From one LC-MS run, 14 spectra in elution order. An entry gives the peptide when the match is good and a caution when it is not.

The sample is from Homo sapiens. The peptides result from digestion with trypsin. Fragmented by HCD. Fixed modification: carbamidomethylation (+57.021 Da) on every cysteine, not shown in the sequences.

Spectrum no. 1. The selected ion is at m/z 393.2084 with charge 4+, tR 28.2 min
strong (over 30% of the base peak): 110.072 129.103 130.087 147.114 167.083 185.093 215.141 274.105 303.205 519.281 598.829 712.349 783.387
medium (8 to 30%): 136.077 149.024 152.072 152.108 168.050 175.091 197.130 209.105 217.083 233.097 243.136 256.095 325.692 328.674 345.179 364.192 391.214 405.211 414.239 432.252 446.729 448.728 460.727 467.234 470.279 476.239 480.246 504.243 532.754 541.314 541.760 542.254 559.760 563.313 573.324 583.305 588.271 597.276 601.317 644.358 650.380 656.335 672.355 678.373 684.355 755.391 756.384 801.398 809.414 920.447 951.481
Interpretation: LEMALREAHSEGVK (0.99)
Intensity explained: 51%; Protein's organism: Homo sapiens; Measured neutral mass: 1568.804 Da
Labelled peaks:
110.07 immonium H
129.10 y1-H2O
130.09 y1-NH3
147.11 y1
152.11 y3(2+)
209.11 int(AH)
215.14 a2
217.08 int(SE)
243.14 b2
256.10 int(SEG-H2O)
274.11 int(SEG)
303.21 y3
328.67 y6(2+)
364.19 y7(2+)
414.24 y4-H2O
432.25 y4
470.28 int(ALRE)
519.28 y5
563.31 y10(2+)
598.83 y11(2+)
656.34 y6

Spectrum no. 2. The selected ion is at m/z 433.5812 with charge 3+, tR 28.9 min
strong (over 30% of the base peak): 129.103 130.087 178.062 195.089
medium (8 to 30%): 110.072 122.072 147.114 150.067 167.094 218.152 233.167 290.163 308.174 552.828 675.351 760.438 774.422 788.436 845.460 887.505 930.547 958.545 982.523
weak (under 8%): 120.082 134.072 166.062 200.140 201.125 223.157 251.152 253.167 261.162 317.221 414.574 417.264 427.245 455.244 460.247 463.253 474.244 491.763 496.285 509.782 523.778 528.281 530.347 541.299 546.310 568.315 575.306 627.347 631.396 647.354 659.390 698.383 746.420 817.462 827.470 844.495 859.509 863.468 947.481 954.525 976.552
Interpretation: GHLFLREEVAK (0.99)
Intensity explained: 59%; Protein's organism: Homo sapiens; Measured neutral mass: 1297.722 Da
Labelled peaks:
110.07 immonium H
120.08 immonium F
129.10 y1-H2O
130.09 y1-NH3
147.11 y1
167.09 a2
195.09 b2
200.14 y2-H2O
201.13 y2-NH3
218.15 y2
223.16 int(HL-CO)
233.17 int(LF-CO)
251.15 int(HL)
261.16 int(LF)
290.16 b3-H2O
308.17 b3
317.22 y3
414.57 y10(3+)
417.26 int(FLR)
427.25 b7(2+)
455.24 b4
491.76 b8(2+)
496.29 y8(2+)
528.28 int(LREE)
530.35 int(LFLR)
541.30 b9(2+)
546.31 int(FLRE)
552.83 y9(2+)
575.31 y5
827.47 y7-NH3
844.50 y7
954.53 a8
982.52 b8

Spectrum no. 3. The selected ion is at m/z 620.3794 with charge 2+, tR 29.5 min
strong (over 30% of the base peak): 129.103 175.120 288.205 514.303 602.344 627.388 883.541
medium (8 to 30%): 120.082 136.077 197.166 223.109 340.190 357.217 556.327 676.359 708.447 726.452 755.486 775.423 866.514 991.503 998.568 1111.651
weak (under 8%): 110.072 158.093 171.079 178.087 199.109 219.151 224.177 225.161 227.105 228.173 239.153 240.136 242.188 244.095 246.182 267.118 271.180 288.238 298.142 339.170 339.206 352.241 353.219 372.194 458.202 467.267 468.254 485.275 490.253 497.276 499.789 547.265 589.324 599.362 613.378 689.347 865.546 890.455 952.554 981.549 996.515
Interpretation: KLDQKLPELR (0.99)
Intensity explained: 64%; Protein's organism: Homo sapiens; Measured neutral mass: 1238.744 Da
Labelled peaks:
158.09 y1-NH3
175.12 y1
199.11 int(PE-CO)
224.18 b2-H2O
225.16 b2-NH3
227.11 int(PE)
242.19 b2
244.10 int(DQ)
271.18 y2-NH3
288.21 y2
339.21 b3-H2O
340.19 b3-NH3
357.22 b3
372.19 int(DQK)
467.27 b4-H2O
468.25 b4-NH3
485.28 b4
497.28 y4-NH3
499.79 y8(2+)
514.30 y4
556.33 y9(2+)
613.38 b5
627.39 y5
708.45 b6-H2O
726.45 b6
755.49 y6
866.51 y7-NH3
883.54 y7
952.55 b8
981.55 y8-NH3
998.57 y8
1111.65 y9

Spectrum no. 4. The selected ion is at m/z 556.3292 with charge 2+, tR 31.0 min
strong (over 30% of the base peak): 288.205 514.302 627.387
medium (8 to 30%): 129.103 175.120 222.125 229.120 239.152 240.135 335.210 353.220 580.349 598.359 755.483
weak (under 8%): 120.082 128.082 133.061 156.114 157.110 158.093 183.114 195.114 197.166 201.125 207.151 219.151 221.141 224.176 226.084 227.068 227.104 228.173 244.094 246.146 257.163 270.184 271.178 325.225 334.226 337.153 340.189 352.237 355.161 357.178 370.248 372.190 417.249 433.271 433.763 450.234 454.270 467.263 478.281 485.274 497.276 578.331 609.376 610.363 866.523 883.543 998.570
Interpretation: LDQKLPELR (0.99)
Intensity explained: 74%; Protein's organism: Homo sapiens; Measured neutral mass: 1110.644 Da
Labelled peaks:
157.11 y1-H2O
158.09 y1-NH3
175.12 y1
201.13 a2
227.10 int(PE)
229.12 b2
244.09 int(DQ)
257.16 int(QK)
271.18 y2-NH3
288.21 y2
340.19 int(LPE)
357.18 b3
370.25 int(QKL)
372.19 int(DQK)
417.25 y3
433.27 y7-H2O(2+)
433.76 y7-NH3(2+)
467.26 b4-H2O
485.27 b4
497.28 y4-NH3
514.30 y4
580.35 b5-H2O
598.36 b5
609.38 y5-H2O
610.36 y5-NH3
627.39 y5
755.48 y6
866.52 y7-NH3
883.54 y7
998.57 y8

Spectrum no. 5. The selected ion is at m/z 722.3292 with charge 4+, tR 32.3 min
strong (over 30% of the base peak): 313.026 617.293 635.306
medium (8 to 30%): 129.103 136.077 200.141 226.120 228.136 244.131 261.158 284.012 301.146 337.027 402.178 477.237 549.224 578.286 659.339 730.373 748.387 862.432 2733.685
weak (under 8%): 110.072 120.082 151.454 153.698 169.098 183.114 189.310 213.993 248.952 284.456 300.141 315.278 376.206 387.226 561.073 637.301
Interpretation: TYHM(ox)DEYDEDKNPSGIINLGTSENK (0.90)
Intensity explained: 62%; Protein's organism: Homo sapiens; Measured neutral mass: 2885.288 Da
Labelled peaks:
110.07 immonium H
129.10 y1-H2O
136.08 immonium Y
200.14 int(IN-CO)
228.14 int(IN)
244.13 y2-NH3
261.16 y2
402.18 b3
477.24 y4
549.22 b4
578.29 y5
617.29 y6-H2O
635.31 y6
730.37 y7-H2O
748.39 y7
862.43 y8

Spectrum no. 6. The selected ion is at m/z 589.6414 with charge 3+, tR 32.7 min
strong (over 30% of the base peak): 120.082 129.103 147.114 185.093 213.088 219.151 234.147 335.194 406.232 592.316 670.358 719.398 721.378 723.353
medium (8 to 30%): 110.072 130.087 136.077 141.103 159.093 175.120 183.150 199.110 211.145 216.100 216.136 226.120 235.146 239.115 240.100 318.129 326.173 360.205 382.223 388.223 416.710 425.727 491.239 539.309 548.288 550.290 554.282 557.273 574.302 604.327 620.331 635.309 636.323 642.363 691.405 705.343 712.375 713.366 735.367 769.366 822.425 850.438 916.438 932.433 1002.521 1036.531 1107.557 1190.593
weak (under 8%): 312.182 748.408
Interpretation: LPDPQRTHVMWATSK (0.99)
Intensity explained: 47%; Protein's organism: Homo sapiens; Measured neutral mass: 1765.902 Da
Labelled peaks:
110.07 immonium H
129.10 y1-H2O
130.09 y1-NH3
147.11 y1
159.09 y3-H2O(2+)
183.15 a2
211.15 b2
216.14 y2-H2O
234.15 y2
326.17 b3
335.19 y3
382.22 int(PQR)
388.22 y4-H2O
406.23 y4
574.30 y5-H2O
592.32 y5
620.33 int(PQRTH)
705.34 y6-H2O
712.38 y12-H2O(2+)
719.40 int(PQRTHV)
721.38 y12(2+)
723.35 y6
822.43 y7

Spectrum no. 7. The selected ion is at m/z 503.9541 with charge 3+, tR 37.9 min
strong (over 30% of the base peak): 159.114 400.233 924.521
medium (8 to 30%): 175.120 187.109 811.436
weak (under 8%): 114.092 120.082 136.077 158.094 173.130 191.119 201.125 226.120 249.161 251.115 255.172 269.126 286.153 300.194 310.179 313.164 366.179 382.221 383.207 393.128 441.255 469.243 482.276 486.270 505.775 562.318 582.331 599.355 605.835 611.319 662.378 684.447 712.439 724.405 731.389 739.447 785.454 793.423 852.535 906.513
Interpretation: SVLSLERLPDPQR (0.99)
Intensity explained: 66%; Protein's organism: Homo sapiens; Measured neutral mass: 1508.840 Da
Labelled peaks:
158.09 y1-NH3
159.11 a2
173.13 int(LS-CO)
175.12 y1
187.11 b2
201.13 int(LS)
226.12 int(PQ)
286.15 y2-NH3
300.19 b3
382.22 y3-H2O
383.21 y3-NH3
400.23 y3
441.26 y7(2+)
482.28 int(RLPD)
486.27 int(SLER)
505.78 y8(2+)
562.32 y9(2+)
605.84 y10(2+)
662.38 y11(2+)
785.45 b7

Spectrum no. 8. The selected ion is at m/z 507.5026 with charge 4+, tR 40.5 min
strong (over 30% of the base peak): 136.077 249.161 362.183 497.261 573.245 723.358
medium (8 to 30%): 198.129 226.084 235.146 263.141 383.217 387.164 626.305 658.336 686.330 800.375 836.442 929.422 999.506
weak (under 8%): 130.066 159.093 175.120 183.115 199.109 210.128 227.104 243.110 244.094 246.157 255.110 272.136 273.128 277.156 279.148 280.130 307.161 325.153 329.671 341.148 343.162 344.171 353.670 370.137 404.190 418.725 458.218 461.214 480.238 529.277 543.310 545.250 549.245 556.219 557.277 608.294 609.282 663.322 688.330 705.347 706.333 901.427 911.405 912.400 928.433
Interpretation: DRDWINQ(deam)VYLPENHAR (0.80); else DRDWINQVYLPENHAR selected as M+1 (0.15)
A deamidated peptide is hard to tell from a heavier isotope of the unmodified one.
Protein's organism: Homo sapiens; Measured neutral mass: 2025.981 Da
Labelled peaks (first sequence):
136.08 immonium Y
159.09 immonium W
175.12 y1
199.11 int(PE-CO)
227.10 int(PE)
235.15 int(VY-CO)
244.09 int(NQ(deam))
246.16 y2
249.16 int(YL-CO)
255.11 b2-NH3
263.14 int(VY)
272.14 b2
277.16 int(YL)
341.15 int(PEN)
343.16 int(NQ(deam)V)
353.67 y6-NH3(2+)
362.18 y6(2+)
370.14 b3-NH3
383.22 y3
387.16 b3
418.73 y7(2+)
458.22 int(RDW)
480.24 y4-NH3
497.26 y4
545.25 a4
549.25 int(PENHA)
556.22 b4-NH3
573.25 b4
608.29 y5-H2O
609.28 y5-NH3
626.31 y5
658.34 a5
686.33 b5
705.35 y6-H2O
706.33 y6-NH3
723.36 y6
800.38 b6
836.44 y7
901.43 a7
911.41 b7-H2O
929.42 b7
999.51 y8

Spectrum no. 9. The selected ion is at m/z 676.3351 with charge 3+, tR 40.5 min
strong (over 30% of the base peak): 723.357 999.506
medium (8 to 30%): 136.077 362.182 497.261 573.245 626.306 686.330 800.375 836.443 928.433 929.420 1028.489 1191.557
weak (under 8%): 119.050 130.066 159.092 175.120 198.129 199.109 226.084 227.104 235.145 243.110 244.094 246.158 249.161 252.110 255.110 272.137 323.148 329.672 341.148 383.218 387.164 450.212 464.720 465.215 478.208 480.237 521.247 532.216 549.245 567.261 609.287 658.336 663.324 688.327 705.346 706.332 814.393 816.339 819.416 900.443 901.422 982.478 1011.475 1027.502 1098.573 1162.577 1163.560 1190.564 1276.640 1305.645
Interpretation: DRDWINQ(deam)VYLPENHAR (0.60); else DRDWINQVYLPENHAR selected as M+1 (0.40)
A deamidated peptide is hard to tell from a heavier isotope of the unmodified one.
Protein's organism: Homo sapiens; Measured neutral mass: 2025.983 Da
Labelled peaks (first sequence):
136.08 immonium Y
159.09 immonium W
175.12 y1
199.11 int(PE-CO)
227.10 int(PE)
244.09 int(NQ(deam))
246.16 y2
252.11 int(NH)
255.11 b2-NH3
272.14 b2
323.15 int(NHA)
341.15 int(PEN)
362.18 y6(2+)
383.22 y3
387.16 b3
465.22 b7(2+)
478.21 int(PENH)
480.24 y4-NH3
497.26 y4
549.25 int(PENHA)
573.25 b4
626.31 y5
658.34 a5
686.33 b5
705.35 y6-H2O
706.33 y6-NH3
723.36 y6
800.38 b6
819.42 y7-NH3
836.44 y7
901.42 a7
929.42 b7
982.48 y8-NH3
999.51 y8
1028.49 b8
1098.57 y9
1163.56 a9
1191.56 b9

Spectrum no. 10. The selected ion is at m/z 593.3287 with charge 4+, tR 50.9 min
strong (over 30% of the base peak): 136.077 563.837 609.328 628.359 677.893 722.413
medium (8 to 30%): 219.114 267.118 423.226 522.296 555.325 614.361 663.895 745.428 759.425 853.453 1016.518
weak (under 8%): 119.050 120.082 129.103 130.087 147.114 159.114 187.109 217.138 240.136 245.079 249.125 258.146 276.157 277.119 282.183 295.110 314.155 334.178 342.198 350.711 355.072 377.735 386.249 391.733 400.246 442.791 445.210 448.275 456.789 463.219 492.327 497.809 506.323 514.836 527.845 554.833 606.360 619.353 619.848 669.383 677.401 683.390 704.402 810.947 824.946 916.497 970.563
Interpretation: RHRLHVIVDEVYMLSVFEK (0.99)
Intensity explained: 83%; Protein's organism: Homo sapiens; Measured neutral mass: 2369.286 Da
Labelled peaks:
120.08 immonium F
129.10 y1-H2O
130.09 y1-NH3
136.08 immonium Y
147.11 y1
159.11 int(SV-CO)
187.11 int(SV)
245.08 int(DE)
249.13 int(FE-CO)
258.15 y2-H2O
276.16 y2
277.12 int(FE)
282.18 b4(2+)
334.18 int(SVF)
342.20 b5-NH3(2+)
350.71 b5(2+)
391.73 b6-NH3(2+)
400.25 b6(2+)
423.23 y3
448.28 b7-NH3(2+)
456.79 b7(2+)
463.22 int(SVFE)
497.81 b8-NH3(2+)
506.32 b8(2+)
522.30 y4
554.83 b9-H2O(2+)
555.33 b9-NH3(2+)
563.84 b9(2+)
609.33 y5
619.35 b10-H2O(2+)
619.85 b10-NH3(2+)
628.36 b10(2+)
669.38 b11-NH3(2+)
677.89 b11(2+)
683.39 b5-NH3
704.40 y6-H2O
722.41 y6
759.43 b12(2+)
824.95 b13(2+)
853.45 y7
916.50 b15-NH3(2+)
1016.52 y8

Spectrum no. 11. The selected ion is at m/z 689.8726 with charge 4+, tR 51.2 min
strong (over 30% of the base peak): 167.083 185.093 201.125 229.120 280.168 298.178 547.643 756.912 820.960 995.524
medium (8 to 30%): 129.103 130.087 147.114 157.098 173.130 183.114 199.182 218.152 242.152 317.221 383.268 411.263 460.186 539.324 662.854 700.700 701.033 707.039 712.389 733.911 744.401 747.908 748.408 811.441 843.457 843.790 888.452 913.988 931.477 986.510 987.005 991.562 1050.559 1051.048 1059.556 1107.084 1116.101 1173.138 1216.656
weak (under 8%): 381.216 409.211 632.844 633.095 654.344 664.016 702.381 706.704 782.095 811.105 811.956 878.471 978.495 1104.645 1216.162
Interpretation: VEPSLLQYADWRGHLFLREEVAK (0.99)
Intensity explained: 71%; Protein's organism: Homo sapiens; Measured neutral mass: 2755.461 Da
Labelled peaks:
129.10 y1-H2O
130.09 y1-NH3
147.11 y1
157.10 int(PS-CO)
167.08 int(PS-H2O)
185.09 int(PS)
201.13 a2
218.15 y2
229.12 b2
242.15 int(LQ)
298.18 a3
317.22 y3
411.26 int(PSLL)
539.32 int(PSLLQ)
547.64 y13(3+)
632.84 y21(4+)
633.10 y21(4+) 13C
664.02 y16(3+)
706.70 y17(3+)
707.04 y17(3+) 13C
744.40 y18(3+)
782.10 y19(3+)
811.11 y20(3+)
811.44 y20(3+) 13C
811.96 y13-H2O(2+)
820.96 y13(2+)
843.46 y21(3+)
843.79 y21(3+) 13C
878.47 y14(2+)
913.99 y15(2+)
987.01 y16-NH3(2+)
991.56 y8
995.52 y16(2+)
1050.56 y17-H2O(2+)
1051.05 y17-NH3(2+)
1059.56 y17(2+)
1104.65 y9
1107.08 y18-H2O(2+)
1116.10 y18(2+)
1216.16 y20(2+)
1216.66 y20(2+) 13C

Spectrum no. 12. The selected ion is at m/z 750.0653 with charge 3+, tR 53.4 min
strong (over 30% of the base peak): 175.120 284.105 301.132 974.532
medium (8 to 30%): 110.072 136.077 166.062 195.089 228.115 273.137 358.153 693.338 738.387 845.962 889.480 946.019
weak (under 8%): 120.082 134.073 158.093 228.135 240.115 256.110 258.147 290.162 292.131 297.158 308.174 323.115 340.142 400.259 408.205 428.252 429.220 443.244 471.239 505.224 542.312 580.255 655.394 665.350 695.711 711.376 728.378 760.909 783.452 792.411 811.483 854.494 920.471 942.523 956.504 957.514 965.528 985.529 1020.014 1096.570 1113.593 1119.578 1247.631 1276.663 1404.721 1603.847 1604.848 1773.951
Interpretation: YHGLSGLVQYQMAQLLRDR (0.90)
Intensity explained: 69%; Protein's organism: Homo sapiens; Measured neutral mass: 2247.174 Da
Labelled peaks:
110.07 immonium H
136.08 immonium Y
158.09 y1-NH3
175.12 y1
195.09 int(HG)
228.14 int(VQ)
258.15 int(GLS)
273.14 a2
292.13 int(QY)
301.13 b2
308.17 int(HGL)
340.14 b3-H2O
358.15 b3
429.22 y3-NH3
443.24 a4
471.24 b4
542.31 y4-NH3
655.39 y5-NH3
695.71 y18(3+)
711.38 y11(2+)
728.38 b7
760.91 y12(2+)
783.45 y6-NH3
845.96 y14(2+)
854.49 y7-NH3
889.48 y15(2+)
946.02 y16(2+)
965.53 y17-H2O(2+)
974.53 y17(2+)
985.53 y8-NH3
1113.59 y9-NH3
1276.66 y10-NH3
1404.72 y11-NH3

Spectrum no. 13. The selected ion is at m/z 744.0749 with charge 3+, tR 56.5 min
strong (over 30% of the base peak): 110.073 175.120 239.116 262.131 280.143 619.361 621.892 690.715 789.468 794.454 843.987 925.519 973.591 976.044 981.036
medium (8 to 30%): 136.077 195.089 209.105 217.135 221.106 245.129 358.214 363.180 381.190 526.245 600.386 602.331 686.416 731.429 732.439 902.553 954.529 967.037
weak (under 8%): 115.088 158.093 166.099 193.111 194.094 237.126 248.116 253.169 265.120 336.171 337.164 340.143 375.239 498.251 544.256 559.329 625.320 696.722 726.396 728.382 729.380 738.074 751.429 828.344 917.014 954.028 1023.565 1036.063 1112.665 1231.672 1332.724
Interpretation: AAHTYVSEELRALGIPFLSR (0.99)
Intensity explained: 80%; Protein's organism: Homo sapiens; Measured neutral mass: 2229.203 Da
Labelled peaks:
110.07 immonium H
115.09 a2
136.08 immonium Y
158.09 y1-NH3
175.12 y1
209.11 int(AH)
221.11 int(HT-H2O)
237.13 int(TY-CO)
239.12 int(HT)
245.13 y2-NH3
262.13 b3-H2O
265.12 int(TY)
280.14 b3
358.21 y3-NH3
363.18 b4-H2O
375.24 y3
381.19 b4
526.25 b5-H2O
544.26 b5
602.33 y5-NH3
619.36 y5
621.89 y11(2+)
625.32 b6-H2O
686.42 y12(2+)
696.72 y18(3+)
732.44 y6
738.07 p-H2O(3+)
789.47 y7
794.45 y14(2+)
843.99 y15(2+)
902.55 y8
917.01 y16-NH3(2+)
925.52 y16(2+)
967.04 y17-H2O(2+)
973.59 y9
976.04 y17(2+)
1036.06 y18-NH3(2+)
1112.67 y10-NH3

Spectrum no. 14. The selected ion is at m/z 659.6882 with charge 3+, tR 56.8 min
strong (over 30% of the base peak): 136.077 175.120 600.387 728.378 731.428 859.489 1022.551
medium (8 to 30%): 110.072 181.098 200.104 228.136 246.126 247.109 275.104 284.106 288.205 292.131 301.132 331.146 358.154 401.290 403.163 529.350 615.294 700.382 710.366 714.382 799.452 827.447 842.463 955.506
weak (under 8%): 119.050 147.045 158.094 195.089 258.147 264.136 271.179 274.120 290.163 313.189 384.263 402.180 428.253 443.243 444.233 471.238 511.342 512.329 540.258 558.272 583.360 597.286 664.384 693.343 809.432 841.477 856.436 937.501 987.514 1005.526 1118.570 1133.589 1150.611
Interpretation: YHGLSGLVQYQMAQLLR (0.99)
Intensity explained: 86%; Protein's organism: Homo sapiens; Measured neutral mass: 1976.043 Da
Labelled peaks:
110.07 immonium H
136.08 immonium Y
158.09 y1-NH3
175.12 y1
195.09 int(HG)
200.10 int(AQ)
228.14 int(VQ)
258.15 int(GLS)
264.14 int(QY-CO)
271.18 y2-NH3
288.21 y2
292.13 int(QY)
301.13 b2
313.19 int(AQL)
331.15 int(QMA)
358.15 b3
384.26 y3-NH3
401.29 y3
443.24 a4
444.23 int(MAQL)
471.24 b4
511.34 y4-H2O
529.35 y4
540.26 b5-H2O
558.27 b5
583.36 y5-NH3
597.29 b6-H2O
600.39 y5
615.29 b6
700.38 a7
710.37 b7-H2O
728.38 b7
731.43 y6
799.45 a8
809.43 b8-H2O
827.45 b8
842.46 y7-NH3
859.49 y7
937.50 b9-H2O
955.51 b9
1005.53 y8-NH3
1022.55 y8
1118.57 b10
1133.59 y9-NH3
1150.61 y9